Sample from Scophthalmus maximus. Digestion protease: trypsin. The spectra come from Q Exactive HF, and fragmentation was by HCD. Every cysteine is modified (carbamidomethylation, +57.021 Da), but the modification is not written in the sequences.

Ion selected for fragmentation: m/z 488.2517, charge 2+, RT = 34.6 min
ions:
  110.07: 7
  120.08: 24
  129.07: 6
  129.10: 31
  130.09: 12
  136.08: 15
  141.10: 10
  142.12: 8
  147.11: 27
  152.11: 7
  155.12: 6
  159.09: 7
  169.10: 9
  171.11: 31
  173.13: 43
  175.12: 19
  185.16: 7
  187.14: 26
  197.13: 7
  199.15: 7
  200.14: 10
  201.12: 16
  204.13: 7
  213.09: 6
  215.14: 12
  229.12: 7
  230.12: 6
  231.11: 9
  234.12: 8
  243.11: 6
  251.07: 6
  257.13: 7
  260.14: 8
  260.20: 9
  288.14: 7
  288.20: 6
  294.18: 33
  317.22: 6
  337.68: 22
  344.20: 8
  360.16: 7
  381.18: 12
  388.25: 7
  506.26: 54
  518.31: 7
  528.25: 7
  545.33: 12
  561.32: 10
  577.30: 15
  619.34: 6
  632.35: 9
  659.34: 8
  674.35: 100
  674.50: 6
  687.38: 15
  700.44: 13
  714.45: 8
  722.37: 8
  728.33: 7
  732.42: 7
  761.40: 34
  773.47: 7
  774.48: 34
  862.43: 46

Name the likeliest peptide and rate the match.
IGMPAPDFK
Certainty: 0.99
Runners-up: none close

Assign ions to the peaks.
* 147.11 = y1
* 294.18 = y2
* 506.26 = y4
* 577.30 = y5
* 674.35 = y6
* 337.68 = y6++
* 171.11 = b2
* 129.10 = y1-H2O
* 130.09 = y1-NH3
* 360.16 = internal PDF
* 381.18 = internal PAPD
* 528.25 = internal PAPDF
* 120.08 = imm(F)